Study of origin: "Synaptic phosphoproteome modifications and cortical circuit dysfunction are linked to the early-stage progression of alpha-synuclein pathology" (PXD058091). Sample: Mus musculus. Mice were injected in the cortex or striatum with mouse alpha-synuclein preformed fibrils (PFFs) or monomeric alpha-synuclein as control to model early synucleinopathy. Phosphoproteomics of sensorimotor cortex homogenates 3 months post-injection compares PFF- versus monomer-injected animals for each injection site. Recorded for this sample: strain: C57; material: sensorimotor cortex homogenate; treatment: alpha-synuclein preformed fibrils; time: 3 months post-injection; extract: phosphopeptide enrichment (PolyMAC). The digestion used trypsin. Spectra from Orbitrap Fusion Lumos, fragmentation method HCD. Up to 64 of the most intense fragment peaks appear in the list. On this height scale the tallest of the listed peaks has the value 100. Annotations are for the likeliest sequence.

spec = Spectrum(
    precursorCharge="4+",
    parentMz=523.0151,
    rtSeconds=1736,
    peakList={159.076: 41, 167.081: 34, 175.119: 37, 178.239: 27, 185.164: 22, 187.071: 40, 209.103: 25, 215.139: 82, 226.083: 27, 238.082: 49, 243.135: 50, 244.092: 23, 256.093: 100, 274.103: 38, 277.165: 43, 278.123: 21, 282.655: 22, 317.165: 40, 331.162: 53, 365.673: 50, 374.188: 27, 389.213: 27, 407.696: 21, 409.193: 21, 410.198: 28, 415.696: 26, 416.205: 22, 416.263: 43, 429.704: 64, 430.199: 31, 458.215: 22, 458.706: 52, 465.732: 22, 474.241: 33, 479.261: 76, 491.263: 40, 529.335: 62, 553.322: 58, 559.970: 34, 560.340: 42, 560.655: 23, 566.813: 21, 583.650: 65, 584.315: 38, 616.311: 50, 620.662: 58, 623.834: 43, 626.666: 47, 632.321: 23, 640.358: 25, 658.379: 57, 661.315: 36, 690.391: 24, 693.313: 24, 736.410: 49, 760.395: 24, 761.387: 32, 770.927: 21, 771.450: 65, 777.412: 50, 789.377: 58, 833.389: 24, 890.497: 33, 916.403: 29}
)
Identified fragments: 175.12 (y(1)); 416.26 (y(3)); 553.32 (y(4)); 277.17 (y(4)++); 690.39 (y(5)); 777.41 (y(6)); 389.21 (y(6)++); 890.50 (y(7)); 566.81 (y(9)++); 623.83 (y(10)++); 736.41 (y(12)++); 616.31 (y(15)+++); 243.14 (b(2)); 760.40 (y(6)-NH3); 770.93 (y(13)-H3PO4++); 215.14 (a(2))
Interpretation: LEAHS(ph)PKNEILSHHLQR (firm)
Elemental formula: C87H142N29O29P | Error: +2.3 ppm | Share of listed intensity explained: 26%